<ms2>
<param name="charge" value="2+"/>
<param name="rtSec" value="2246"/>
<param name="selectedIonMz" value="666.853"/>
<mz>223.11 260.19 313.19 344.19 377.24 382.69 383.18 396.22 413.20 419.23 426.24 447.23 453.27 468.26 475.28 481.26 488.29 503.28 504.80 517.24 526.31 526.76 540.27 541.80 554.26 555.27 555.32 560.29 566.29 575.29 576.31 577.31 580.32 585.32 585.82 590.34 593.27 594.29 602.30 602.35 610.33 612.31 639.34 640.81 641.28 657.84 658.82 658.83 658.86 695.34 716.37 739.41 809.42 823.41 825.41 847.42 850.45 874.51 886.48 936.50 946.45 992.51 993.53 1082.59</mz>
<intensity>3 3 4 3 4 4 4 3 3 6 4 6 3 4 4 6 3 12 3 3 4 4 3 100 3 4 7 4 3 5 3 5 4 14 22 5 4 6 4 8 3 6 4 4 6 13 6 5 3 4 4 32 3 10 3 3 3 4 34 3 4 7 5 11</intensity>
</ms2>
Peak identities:
- 223.11: a2
- 260.19: y2
- 344.19: internal PVF
- 419.23: a4
- 447.23: b4
- 481.26: internal PVFH
- 503.28: y4
- 541.80: y9++
- 566.29: a5
- 576.31: y10-H2O++
- 585.32: y10++
- 594.29: b5
- 602.35: y5
- 657.84: prec-H2O++
- 739.41: y6
- 886.48: y7
- 1082.59: y9
First choice: YSPVFHVDQIK [0.99]
Formula: C63H93N15O17 | Calculated mass: 1331.6874 Da | Bonds covered: 7 of 10 | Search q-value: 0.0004 | Neutral mass: 1331.691 Da

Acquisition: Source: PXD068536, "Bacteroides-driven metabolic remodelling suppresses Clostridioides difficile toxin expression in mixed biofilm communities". Sample from Phocaeicola dorei CL02T00C15. Conditions of this sample: strain: CL02T00C15; medium: SAB+ broth. Enzyme used for proteolysis: trypsin. The instrument used was timsTOF Pro.